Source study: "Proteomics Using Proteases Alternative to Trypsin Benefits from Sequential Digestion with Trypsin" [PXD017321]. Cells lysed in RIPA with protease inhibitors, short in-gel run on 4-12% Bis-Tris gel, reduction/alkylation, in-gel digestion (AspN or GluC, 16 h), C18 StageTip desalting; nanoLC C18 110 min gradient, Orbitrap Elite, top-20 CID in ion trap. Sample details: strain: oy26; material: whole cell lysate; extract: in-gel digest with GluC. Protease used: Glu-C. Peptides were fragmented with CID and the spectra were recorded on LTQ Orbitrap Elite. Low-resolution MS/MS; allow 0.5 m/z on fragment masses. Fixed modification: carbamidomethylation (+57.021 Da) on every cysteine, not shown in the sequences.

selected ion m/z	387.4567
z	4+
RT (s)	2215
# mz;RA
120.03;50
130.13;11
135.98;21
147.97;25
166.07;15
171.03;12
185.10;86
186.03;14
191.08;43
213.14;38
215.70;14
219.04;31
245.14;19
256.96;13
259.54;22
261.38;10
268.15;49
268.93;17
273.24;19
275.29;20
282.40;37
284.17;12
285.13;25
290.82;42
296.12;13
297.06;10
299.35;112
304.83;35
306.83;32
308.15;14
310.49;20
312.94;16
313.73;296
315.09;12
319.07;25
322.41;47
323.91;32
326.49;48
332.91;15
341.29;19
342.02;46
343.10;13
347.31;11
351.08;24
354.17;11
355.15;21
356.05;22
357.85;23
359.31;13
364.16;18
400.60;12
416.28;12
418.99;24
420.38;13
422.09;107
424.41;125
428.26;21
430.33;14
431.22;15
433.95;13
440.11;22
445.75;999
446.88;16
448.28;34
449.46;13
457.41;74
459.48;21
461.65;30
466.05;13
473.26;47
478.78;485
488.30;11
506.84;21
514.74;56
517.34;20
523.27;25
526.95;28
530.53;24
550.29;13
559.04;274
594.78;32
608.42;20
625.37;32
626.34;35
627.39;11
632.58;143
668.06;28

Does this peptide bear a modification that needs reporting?
Modified: yes (oxidation on M9).

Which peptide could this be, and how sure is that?
IVAFAQKHM[Oxidation]QTKE
Confidence: 99%

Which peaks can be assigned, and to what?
{"120.03": "imm. F", "147.97": "y1", "185.10": "a2", "213.14": "b2", "299.35": "b8^3", "422.09": "y10^3", "445.75": "y11^3", "478.78": "y12^3", "559.04": "y9^2", "632.58": "y10^2"}